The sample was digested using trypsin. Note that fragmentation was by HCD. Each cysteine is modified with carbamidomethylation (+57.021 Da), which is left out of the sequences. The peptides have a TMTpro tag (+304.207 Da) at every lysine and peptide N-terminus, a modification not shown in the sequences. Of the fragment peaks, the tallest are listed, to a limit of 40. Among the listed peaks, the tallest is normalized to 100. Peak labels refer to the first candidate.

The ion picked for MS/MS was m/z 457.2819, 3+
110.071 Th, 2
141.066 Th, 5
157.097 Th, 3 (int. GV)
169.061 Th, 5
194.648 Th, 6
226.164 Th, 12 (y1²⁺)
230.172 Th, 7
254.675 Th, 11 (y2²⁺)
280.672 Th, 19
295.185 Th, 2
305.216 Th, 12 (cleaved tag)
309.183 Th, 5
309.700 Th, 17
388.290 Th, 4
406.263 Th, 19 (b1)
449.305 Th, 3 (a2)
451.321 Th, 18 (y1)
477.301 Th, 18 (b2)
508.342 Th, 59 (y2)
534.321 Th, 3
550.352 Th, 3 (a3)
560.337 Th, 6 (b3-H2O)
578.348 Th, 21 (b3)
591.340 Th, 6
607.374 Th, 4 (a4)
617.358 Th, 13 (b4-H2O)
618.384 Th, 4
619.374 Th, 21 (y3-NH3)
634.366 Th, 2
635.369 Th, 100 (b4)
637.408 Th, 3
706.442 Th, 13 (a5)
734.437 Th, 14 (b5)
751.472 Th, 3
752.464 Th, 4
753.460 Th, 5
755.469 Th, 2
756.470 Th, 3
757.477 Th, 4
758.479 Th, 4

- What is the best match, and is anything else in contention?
  TATGVQGK, secure, 99%

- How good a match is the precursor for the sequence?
  Expected m/z 457.2813; deviation +1.2 ppm.

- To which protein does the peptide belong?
  Rab GTPase-activating protein 1 (RABGAP1, Q9Y3P9), residues 1059 to 1066.

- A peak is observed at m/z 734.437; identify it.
  For m/z 734.437, the assignment is b5: the first 5 residues (TATGV), charge 1+.